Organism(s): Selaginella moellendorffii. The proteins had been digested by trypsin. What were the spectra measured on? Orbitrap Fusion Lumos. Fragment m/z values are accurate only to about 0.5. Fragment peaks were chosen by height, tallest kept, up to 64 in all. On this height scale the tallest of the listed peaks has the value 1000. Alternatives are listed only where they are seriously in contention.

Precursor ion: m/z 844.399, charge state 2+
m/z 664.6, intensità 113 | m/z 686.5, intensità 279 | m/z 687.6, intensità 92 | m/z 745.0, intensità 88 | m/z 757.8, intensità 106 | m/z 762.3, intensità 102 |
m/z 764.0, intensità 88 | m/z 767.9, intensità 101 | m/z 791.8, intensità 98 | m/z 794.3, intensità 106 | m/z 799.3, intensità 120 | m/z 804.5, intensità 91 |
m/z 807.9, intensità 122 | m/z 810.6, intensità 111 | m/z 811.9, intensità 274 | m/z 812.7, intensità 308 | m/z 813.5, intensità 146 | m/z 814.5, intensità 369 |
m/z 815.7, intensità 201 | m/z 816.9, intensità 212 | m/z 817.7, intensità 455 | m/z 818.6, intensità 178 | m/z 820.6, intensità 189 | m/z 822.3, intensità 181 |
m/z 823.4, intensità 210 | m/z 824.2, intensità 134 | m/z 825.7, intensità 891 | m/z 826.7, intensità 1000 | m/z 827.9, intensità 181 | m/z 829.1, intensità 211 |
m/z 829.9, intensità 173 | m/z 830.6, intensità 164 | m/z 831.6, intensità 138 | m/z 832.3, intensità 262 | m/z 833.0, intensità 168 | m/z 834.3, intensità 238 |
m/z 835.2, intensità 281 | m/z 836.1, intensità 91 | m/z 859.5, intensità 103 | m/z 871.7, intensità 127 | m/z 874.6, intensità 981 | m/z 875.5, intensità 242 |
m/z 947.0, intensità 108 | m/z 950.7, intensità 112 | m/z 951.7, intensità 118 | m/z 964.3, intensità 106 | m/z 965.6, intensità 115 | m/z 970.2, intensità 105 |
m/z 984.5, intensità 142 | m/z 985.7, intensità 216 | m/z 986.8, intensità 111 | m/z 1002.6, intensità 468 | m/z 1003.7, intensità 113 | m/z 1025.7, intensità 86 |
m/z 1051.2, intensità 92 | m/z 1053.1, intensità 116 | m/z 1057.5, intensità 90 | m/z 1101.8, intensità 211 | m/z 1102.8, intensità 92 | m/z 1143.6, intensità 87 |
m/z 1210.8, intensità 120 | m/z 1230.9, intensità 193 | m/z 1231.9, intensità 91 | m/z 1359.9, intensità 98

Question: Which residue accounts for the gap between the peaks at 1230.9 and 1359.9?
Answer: The interval measures 129.0 and matches glutamate (E), residue mass 129.0.

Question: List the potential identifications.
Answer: WAAEEVQGPELTSDR
Confidence: high

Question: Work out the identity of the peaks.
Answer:
y8: 874.6
y9: 1002.6
y7: 817.7
b7: 814.5
b6: 686.5
y8 iso1: 875.5
y10: 1101.8
b7 iso1: 815.7
y11: 1230.9
y7 iso1: 818.6
b8: 871.7
b11: 1210.8
y9 iso1: 1003.7
b9-H2O: 950.7
y12: 1359.9
b6 iso1: 687.6
y10 iso1: 1102.8
y11 iso1: 1231.9